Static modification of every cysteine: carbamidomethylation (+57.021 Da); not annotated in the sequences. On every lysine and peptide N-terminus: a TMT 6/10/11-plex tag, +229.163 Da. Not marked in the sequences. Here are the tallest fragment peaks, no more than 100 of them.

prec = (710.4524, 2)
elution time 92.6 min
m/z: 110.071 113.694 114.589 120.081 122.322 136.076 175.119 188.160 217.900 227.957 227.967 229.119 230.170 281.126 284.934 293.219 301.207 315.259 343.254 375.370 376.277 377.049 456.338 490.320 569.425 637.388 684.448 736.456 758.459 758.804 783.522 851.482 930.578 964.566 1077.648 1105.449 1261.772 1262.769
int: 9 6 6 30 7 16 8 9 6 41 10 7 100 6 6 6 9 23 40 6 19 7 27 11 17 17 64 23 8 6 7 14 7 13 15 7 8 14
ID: LLLDVFNK
Est. probability: 0.99
Elemental formula: C62[13C]8H116N12[15N]2O16
Calculated monoisotopic mass: 1418.8903 Da
Bonds covered: 7 of 7
From protein: Nuclear migration protein nudC (nudC, Q9VVA6)
Protein's organism: Drosophila melanogaster
Measured neutral mass: 1418.890 Da
Annotated peaks: imm. F (120.08); internal LD (229.12); cleaved tag (230.17); a1+ (315.26); b1+ (343.25); y1+ (376.28); b2+ (456.34); y2+ (490.32); b3+ (569.43); y3+ (637.39); b4+ (684.45); y4+ (736.46); b5+ (783.52); y5+ (851.48); b6+ (930.58); y6+ (964.57); y7+ (1077.65)

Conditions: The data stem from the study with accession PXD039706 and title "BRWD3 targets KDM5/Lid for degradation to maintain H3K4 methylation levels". Species sampled: Drosophila melanogaster. Sample conditions: material: embryos; time: 18-24 h after egg laying; extract: anti-HA immunoprecipitation; mixed conditions: BRWD3-HA IP and Oregon-R control IP, 3 replicates each. enzyme=trypsin. Spectra were acquired by HCD fragmentation; the instrument was Orbitrap Fusion.